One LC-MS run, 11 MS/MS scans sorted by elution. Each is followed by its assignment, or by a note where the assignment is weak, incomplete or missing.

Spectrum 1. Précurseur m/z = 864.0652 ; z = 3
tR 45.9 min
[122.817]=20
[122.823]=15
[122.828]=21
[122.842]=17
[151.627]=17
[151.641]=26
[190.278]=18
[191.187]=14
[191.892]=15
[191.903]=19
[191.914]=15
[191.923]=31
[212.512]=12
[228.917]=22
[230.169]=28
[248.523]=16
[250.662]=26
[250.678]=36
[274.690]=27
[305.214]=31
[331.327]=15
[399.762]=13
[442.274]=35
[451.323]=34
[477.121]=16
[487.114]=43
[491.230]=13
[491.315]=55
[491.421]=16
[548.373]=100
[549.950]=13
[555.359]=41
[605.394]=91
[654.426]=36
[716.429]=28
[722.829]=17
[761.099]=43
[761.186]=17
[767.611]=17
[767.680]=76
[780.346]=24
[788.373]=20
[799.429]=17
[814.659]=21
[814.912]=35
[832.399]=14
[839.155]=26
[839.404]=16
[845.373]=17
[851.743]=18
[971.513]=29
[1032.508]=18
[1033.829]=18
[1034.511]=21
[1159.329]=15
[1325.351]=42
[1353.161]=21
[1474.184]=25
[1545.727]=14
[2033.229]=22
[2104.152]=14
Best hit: (+304.21)-HIVS(+79.97)N(+0.98)DSSDSDDEAQGPK(+304.21)
How sure: weak, 60%
Alternative assignments: something else (weak, 40%)
What each peak is: y1 (451.32); y2 (548.37); y2^2+ (274.69); y3 (605.39); b1 (442.27); b2 (555.36); b3 (654.43); y4-NH3 (716.43); b11-H3PO4^2+ (722.83); b12-H3PO4^2+ (780.35); intact tag (305.21)

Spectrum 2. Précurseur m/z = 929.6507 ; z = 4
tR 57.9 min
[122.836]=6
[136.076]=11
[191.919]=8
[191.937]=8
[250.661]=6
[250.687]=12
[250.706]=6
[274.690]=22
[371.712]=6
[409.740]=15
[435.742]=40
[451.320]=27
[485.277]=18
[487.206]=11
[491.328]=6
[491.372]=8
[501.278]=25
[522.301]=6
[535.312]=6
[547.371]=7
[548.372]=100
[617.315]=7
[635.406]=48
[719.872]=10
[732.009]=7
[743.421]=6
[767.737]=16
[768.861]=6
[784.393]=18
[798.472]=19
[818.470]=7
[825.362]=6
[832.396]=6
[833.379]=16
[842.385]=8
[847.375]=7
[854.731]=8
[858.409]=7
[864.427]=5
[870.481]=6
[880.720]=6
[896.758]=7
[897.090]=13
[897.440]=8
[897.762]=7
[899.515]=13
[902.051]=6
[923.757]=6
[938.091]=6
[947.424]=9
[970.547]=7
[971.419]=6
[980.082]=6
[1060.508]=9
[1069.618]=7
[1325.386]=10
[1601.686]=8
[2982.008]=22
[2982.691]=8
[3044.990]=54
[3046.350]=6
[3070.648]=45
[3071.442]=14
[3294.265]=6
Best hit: (+304.21)-IERDS(+79.97)REHEEPTT(+79.97)S(+79.97)EM(+15.99)AEETYSPK(+304.21)
How sure: very weak, 35%
Alternative assignments: (+304.21)-IERDS(+79.97)REHEEPT(+79.97)TS(+79.97)EM(+15.99)AEETYSPK(+304.21) (very weak, 30%); (+304.21)-IERDS(+79.97)REHEEPT(+79.97)T(+79.97)SEM(+15.99)AEETYSPK(+304.21) (very weak, 20%); something else (very weak, 15%)
Protein match: Insulin-like growth factor-binding protein 5 (Igfbp5, Q07079)
Protein's organism: Mus musculus
What each peak is, taking the likeliest candidate: y1 (451.32); y2 (548.37); y2^2+ (274.69); y3 (635.41); y4 (798.47); y5 (899.52); b4 (818.47); b4^2+ (409.74); b9^2+ (768.86); b10^2+ (833.38); b6-H3PO4^2+ (522.30); b9-H3PO4^2+ (719.87); b10-H3PO4^2+ (784.39); imm(Y) (136.08)

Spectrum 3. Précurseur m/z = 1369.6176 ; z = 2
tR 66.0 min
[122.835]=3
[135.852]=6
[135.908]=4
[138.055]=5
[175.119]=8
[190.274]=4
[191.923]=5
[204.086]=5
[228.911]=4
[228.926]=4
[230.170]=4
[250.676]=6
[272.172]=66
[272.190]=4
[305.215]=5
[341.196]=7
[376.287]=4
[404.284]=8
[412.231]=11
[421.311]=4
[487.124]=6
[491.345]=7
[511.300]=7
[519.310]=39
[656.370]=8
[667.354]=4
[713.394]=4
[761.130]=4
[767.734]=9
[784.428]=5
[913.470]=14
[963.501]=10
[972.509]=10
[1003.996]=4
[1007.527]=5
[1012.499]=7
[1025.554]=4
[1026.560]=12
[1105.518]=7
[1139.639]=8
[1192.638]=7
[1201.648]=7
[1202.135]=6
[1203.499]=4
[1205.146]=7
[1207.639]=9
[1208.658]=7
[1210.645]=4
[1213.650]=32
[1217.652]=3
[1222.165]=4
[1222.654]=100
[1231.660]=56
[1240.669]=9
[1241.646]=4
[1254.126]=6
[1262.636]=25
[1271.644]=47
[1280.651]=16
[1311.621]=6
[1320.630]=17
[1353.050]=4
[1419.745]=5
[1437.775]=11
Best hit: (+304.21)-VDHGAEIITQS(+79.97)PSRSS(+79.97)VAS(+79.97)PR
How sure: very weak, 35%
Alternative assignments: (+304.21)-VDHGAEIITQS(+79.97)PS(+79.97)RSSVAS(+79.97)PR (very weak, 30%); (+304.21)-VDHGAEIITQS(+79.97)PSRS(+79.97)SVAS(+79.97)PR (very weak, 25%)
Protein match: Microtubule-associated protein 2 (Map2, P20357)
Protein's organism: Mus musculus
What each peak is, taking the likeliest candidate: y1 (175.12); y2 (272.17); y10 (1203.50); b1 (404.28); b2 (519.31); b3 (656.37); b4 (713.39); b5 (784.43); b6 (913.47); b7 (1026.56); b8 (1139.64); y3-H3PO4 (341.20); y4-H3PO4 (412.23); y5-H3PO4 (511.30); y10-H3PO4 (1105.52); b11-H3PO4 (1437.78); a1 (376.29); parent-H3PO4^2+ (1320.63); intact tag (305.22)

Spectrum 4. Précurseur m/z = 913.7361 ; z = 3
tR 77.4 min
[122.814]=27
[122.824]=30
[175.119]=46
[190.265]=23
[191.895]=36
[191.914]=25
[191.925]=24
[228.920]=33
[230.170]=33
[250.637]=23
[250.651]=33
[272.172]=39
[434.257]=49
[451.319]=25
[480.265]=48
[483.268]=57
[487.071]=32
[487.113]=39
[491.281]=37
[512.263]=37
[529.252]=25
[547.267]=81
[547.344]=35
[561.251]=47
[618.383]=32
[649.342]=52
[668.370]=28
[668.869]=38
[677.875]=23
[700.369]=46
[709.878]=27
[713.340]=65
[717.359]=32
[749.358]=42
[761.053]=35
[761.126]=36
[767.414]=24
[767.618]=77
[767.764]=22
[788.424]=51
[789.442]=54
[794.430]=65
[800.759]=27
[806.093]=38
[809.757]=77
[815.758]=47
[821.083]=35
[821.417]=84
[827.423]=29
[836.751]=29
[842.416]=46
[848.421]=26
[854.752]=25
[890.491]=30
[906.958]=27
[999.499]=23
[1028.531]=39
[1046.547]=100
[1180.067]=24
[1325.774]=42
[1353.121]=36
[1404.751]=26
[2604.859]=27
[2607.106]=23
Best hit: (+304.21)-ELAGNTSS(+79.97)PPLS(+79.97)PGRPS(+79.97)PM(+15.99)QR
How sure: moderate, 65%
Alternative assignments: (+304.21)-ELAGNTS(+79.97)SPPLS(+79.97)PGRPS(+79.97)PM(+15.99)QR (very weak, 30%)
Protein match: BCL11 transcription factor A (Bcl11a, Q9QYE3)
Protein's organism: Mus musculus
What each peak is, taking the likeliest candidate: y1 (175.12); y4 (547.27); y9^2+ (561.25); b1 (434.26); b2 (547.34); b3 (618.38); b5 (789.44); b6 (890.49); y4-CH4SO (483.27); y4-H2O (529.25); y6-H3PO4 (713.34); y9-H3PO4^2+ (512.26); y13-H3PO4^2+ (749.36); b8-H3PO4 (1046.55)

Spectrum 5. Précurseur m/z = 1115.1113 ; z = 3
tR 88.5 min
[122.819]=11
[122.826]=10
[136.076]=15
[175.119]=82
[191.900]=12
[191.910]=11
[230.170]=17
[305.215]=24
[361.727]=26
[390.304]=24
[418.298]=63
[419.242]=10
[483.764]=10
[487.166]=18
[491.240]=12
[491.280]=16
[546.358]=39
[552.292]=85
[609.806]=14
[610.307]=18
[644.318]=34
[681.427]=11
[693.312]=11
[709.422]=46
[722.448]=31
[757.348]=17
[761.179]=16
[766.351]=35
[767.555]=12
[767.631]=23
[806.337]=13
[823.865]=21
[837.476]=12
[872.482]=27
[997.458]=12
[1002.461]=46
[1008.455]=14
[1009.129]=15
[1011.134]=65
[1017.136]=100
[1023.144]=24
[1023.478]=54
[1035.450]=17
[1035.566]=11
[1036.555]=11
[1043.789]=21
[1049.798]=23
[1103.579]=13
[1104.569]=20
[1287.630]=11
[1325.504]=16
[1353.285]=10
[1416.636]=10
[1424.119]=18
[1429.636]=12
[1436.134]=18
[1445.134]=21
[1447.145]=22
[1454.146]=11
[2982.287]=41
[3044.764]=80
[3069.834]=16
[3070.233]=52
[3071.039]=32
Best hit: (+304.21)-LQYYYS(+79.97)TS(+79.97)EDEDS(+79.97)DHEDK(+304.21)DR
How sure: moderate, 65%
Alternative assignments: (+304.21)-LQYYYS(+79.97)T(+79.97)SEDEDS(+79.97)DHEDK(+304.21)DR (very weak, 25%); (+304.21)-LQYYYST(+79.97)S(+79.97)EDEDS(+79.97)DHEDK(+304.21)DR (very weak, 10%)
Protein match: Phosducin-like protein (Pdcl, Q9DBX2)
Protein's organism: Mus musculus
What each peak is, taking the likeliest candidate: y1 (175.12); y3 (722.45); y3^2+ (361.73); y4 (837.48); y4^2+ (419.24); y5^2+ (483.76); y6 (1103.58); y6^2+ (552.29); y7^2+ (609.81); y8^2+ (693.31); b1 (418.30); b2 (546.36); b3 (709.42); b4 (872.48); y8-H3PO4 (1287.63); y8-H3PO4^2+ (644.32); y10-H3PO4^2+ (766.35); y10-H2O^2+ (806.34); y11-H3PO4^2+ (823.87); b6-H3PO4 (1104.57); a1 (390.30); a3 (681.43); imm(Y) (136.08); intact tag (305.22); y7^2+ M+1 (610.31)

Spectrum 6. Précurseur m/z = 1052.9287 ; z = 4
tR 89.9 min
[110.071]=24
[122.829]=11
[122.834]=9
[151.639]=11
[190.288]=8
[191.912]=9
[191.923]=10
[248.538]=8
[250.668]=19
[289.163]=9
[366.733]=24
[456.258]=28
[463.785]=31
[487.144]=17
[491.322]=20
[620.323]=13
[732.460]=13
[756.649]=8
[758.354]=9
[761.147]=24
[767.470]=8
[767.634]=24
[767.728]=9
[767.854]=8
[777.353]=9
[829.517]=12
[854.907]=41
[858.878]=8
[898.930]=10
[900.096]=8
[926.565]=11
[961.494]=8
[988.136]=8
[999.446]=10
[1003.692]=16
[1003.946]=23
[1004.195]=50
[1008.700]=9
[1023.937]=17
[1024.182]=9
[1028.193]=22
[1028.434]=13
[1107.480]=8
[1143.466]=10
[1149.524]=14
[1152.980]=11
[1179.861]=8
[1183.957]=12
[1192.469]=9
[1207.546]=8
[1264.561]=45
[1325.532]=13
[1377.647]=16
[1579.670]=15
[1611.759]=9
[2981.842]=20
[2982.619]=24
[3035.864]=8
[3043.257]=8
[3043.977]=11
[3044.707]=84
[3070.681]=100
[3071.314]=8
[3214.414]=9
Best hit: (+304.21)-AEDMLS(+79.97)EDTDADHGSDTGTS(+79.97)PPHLGTC(+57.02)GLATGEENR picked at isotope +1
How sure: weak, 55%
Alternative assignments: (+304.21)-AEDMLSEDT(+79.97)DADHGSDTGTS(+79.97)PPHLGTC(+57.02)GLATGEENR picked at isotope +1 (very weak, 10%); (+304.21)-AEDMLS(+79.97)EDTDADHGS(+79.97)DTGTSPPHLGTC(+57.02)GLATGEENR picked at isotope +1 (very weak, 10%); (+304.21)-AEDMLS(+79.97)EDTDADHGSDT(+79.97)GTSPPHLGTC(+57.02)GLATGEENR picked at isotope +1 (very weak, 5%); something else (very weak, 20%)
What each peak is, taking the likeliest candidate: y2 (289.16); y11 (1207.55); y12 (1264.56); y13 (1377.65); y15 (1611.76); y16^2+ (854.91); b3 (620.32); b12-H3PO4 (1579.67); b13-H3PO4^2+ (858.88); parent-H3PO4^4+ (1028.19); imm(H) (110.07)

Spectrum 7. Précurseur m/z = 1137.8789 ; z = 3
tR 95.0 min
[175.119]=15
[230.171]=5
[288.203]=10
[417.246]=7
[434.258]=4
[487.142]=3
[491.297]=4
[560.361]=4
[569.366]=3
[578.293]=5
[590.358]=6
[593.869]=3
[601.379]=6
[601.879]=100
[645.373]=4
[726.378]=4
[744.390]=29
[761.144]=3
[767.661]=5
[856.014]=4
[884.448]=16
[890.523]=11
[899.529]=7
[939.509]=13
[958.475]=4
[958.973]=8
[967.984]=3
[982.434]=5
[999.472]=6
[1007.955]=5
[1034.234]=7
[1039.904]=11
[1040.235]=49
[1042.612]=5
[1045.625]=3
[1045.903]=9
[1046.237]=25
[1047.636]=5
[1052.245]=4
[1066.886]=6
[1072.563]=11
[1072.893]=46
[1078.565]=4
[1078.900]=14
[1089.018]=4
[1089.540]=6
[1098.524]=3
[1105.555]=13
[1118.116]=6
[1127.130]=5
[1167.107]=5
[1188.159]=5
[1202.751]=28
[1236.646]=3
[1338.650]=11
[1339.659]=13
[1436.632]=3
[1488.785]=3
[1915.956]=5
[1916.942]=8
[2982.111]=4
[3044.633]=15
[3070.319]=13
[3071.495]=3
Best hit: (+304.21)-ERPK(+304.21)T(+79.97)PPSNLS(+79.97)PIEDAS(+79.97)PTEELR
How sure: very strong, 98%
Alternative assignments: nothing close
Chemical formula: C125[13C]14H232N33[15N]4O55P3
Calculated monoisotopic mass: 3410.6058 Da
Protein match: Protein piccolo (Pclo, Q9QYX7)
Protein's organism: Mus musculus
What each peak is: y1 (175.12); y2 (288.20); y3 (417.25); y6 (744.39); y8 (982.43); y12 (1436.63); b1 (434.26); b2 (590.36); b4^2+ (560.36); y6-H2O (726.38); y8-H3PO4 (884.45); y9-H3PO4 (999.47); y12-H3PO4 (1338.65); b5-H3PO4 (1202.75); b5-H3PO4^2+ (601.88); b10-H3PO4^2+ (856.01); b11-H3PO4^2+ (939.51); y12-H3PO4 M+1 (1339.66)

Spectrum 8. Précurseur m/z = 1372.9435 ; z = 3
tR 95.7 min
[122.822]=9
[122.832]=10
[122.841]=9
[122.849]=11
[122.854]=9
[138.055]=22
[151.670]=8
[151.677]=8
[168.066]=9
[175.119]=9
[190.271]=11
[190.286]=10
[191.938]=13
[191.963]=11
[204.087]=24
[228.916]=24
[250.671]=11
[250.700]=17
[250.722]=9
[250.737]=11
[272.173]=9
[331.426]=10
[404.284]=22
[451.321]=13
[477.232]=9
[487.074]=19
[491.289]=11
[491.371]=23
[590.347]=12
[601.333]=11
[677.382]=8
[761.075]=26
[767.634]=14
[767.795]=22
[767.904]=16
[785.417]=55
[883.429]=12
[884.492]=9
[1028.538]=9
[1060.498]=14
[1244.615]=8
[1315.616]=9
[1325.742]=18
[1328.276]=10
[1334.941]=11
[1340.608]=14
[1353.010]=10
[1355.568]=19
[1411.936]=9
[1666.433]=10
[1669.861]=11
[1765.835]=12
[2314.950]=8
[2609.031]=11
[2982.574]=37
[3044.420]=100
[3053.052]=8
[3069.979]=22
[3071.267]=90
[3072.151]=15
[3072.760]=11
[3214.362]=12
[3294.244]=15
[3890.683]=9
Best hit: (+304.21)-VADSS(+79.97)SFDEDSSDALSPEQPASHESQ(+0.98)GSVPSPLESR
How sure: strong, 90%
Alternative assignments: nothing close
Chemical formula: C161[13C]7H260N43[15N]2O73P
Calculated monoisotopic mass: 4115.7929 Da
Protein match: Myocardin-related transcription factor A (Mrtfa, Q8K4J6)
Protein's organism: Mus musculus
What each peak is: y1 (175.12); y5 (601.33); y7 (785.42); y8 (884.49); y10 (1028.54); y12 (1244.62); y17 (1765.84); y17^2+ (883.43); y20^2+ (1060.50); y26^2+ (1340.61); b1 (404.28); b3 (590.35); b4 (677.38); b26-H2O (3071.27)

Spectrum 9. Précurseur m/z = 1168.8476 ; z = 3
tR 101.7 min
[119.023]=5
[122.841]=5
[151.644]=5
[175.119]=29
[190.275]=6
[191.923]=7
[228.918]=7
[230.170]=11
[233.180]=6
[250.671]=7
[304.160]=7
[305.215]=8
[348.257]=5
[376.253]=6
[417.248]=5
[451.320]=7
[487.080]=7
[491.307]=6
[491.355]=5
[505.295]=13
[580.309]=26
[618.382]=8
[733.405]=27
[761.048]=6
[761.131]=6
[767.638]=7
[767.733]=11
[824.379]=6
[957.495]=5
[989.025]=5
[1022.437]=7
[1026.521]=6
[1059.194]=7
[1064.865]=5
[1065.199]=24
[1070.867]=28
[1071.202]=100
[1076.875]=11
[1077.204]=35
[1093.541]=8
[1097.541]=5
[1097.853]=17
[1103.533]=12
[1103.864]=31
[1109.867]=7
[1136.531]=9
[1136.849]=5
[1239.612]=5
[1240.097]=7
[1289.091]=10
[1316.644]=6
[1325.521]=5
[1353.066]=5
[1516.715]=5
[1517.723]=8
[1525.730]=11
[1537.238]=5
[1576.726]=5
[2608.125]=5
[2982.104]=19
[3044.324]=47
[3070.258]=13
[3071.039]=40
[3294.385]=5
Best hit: (+304.21)-AEIDSHS(+79.97)FGEK(+304.21)NS(+79.97)TLS(+79.97)EEDYIER
How sure: weak, 50%
Alternative assignments: (+304.21)-AEIDSHS(+79.97)FGEK(+304.21)NST(+79.97)LS(+79.97)EEDYIER (very weak, 30%); (+304.21)-AEIDSHSFGEK(+304.21)NS(+79.97)T(+79.97)LS(+79.97)EEDYIER (very weak, 5%)
Protein match: BCL2/adenovirus E1B 19 kDa protein-interacting protein 3 (Bnip3, O55003)
Protein's organism: Mus musculus
What each peak is, taking the likeliest candidate: y1 (175.12); y2 (304.16); y3 (417.25); y4 (580.31); y6 (824.38); b1 (376.25); b2 (505.30); b3 (618.38); b4 (733.41); b6 (957.50); y8-H3PO4 (1022.44); b7-H3PO4 (1026.52); b20-H2O (3070.26); a1 (348.26); intact tag (305.22)

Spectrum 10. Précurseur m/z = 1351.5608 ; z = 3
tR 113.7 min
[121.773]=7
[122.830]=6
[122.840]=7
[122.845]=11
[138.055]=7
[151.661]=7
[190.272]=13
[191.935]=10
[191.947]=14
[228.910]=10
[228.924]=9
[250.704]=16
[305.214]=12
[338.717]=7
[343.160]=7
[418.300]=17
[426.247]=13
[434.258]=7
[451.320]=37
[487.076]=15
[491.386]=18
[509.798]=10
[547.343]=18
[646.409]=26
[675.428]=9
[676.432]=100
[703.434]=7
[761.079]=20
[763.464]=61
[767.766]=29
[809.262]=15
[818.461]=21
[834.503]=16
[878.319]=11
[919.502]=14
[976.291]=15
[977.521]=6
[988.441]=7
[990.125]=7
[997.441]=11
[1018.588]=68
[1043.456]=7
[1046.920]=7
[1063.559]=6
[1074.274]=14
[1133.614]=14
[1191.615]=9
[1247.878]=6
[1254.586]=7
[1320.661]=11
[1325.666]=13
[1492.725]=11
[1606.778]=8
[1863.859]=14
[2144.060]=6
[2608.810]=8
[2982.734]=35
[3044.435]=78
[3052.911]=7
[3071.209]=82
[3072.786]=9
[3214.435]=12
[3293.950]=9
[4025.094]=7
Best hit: (+304.21)-ELVGDTGSQEGDNEQPS(+79.97)GS(+79.97)ET(+79.97)EEDPSASPQK(+304.21)
How sure: strong, 90%
Alternative assignments: nothing close
Chemical formula: C143[13C]14H251N38[15N]4O76P3
Calculated monoisotopic mass: 4051.6631 Da
Protein match: Small integral membrane protein 13 (Smim13, E9Q942)
Protein's organism: Mus musculus
What each peak is: y1 (451.32); y3 (676.43); y3^2+ (338.72); y4 (763.46); y5 (834.50); y7 (1018.59); y7^2+ (509.80); y8 (1133.61); b1 (434.26); b2 (547.34); b3 (646.41); b4 (703.43); b5 (818.46); b6 (919.50); b8 (1063.56); b9 (1191.62); b10 (1320.66); b12 (1492.73); b15 (1863.86); int. PSAS (343.16); intact tag (305.21)

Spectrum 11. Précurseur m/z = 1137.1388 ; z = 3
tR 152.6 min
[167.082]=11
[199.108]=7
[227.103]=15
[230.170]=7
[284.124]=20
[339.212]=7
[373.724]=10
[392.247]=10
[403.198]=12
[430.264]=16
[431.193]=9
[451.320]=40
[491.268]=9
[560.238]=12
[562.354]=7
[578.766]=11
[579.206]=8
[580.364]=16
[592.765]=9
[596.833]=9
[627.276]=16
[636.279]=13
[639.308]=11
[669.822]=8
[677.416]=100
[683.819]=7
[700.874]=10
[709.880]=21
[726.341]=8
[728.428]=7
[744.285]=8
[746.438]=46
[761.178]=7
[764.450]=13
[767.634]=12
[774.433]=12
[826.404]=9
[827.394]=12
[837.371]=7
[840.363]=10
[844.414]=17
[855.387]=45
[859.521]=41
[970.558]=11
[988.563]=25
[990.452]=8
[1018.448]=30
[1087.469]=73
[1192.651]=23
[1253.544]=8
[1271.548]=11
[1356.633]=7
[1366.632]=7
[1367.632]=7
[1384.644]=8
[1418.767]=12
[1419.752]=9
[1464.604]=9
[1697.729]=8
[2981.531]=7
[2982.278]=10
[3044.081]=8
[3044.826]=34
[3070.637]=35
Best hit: (+304.21)-SSC(+57.02)SEYS(+79.97)PSIES(+79.97)DPEGFEIS(+79.97)PEK(+304.21)
How sure: very strong, 98%
Alternative assignments: nothing close
Chemical formula: C124[13C]14H214N27[15N]4O60P3S
Calculated monoisotopic mass: 3408.3932 Da
Protein match: Protein piccolo (Pclo, Q9QYX7)
Protein's organism: Mus musculus
What each peak is: y1 (451.32); y2 (580.36); y3 (677.42); y3^2+ (339.21); y4 (844.41); b1 (392.25); b3 (639.31); b4 (726.34); b5 (855.39); b6 (1018.45); y2-H2O (562.35); y4-H3PO4 (746.44); y4-H2O (826.40); y4-NH3 (827.39); y4-H3PO4^2+ (373.72); y5-H3PO4 (859.52); y5-H3PO4^2+ (430.26); y6-H3PO4 (988.56); y8-H3PO4 (1192.65); y8-H3PO4^2+ (596.83); y10-H3PO4^2+ (709.88); b5-H2O (837.37); b7-H3PO4 (1087.47); b9-H3PO4 (1271.55); b10-H3PO4 (1384.64); b10-H2O (1464.60); a6 (990.45); int. PE-CO (199.11); int. PE (227.10); int. PEG (284.12); int. PEGF (431.19); int. PEGFE (560.24)

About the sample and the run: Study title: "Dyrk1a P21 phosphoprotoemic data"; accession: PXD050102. The sample material stems from Mus musculus. The study characterises knock-in mice carrying a human autism-linked Dyrk1a frameshift mutation (I48K) and tests whether early chronic lithium treatment rescues their phenotypes. Whole-brain phospho-proteomes were compared between wild-type and mutant mice, vehicle- or lithium-treated, at postnatal day 21. Only two fraction runs are deposited, so each run likely holds several conditions. The sample: material: whole brain; time: postnatal day 21; extract: phosphopeptide immunoaffinity enrichment. Cleaved with trypsin. MS/MS on Orbitrap Fusion, fragmentation by HCD.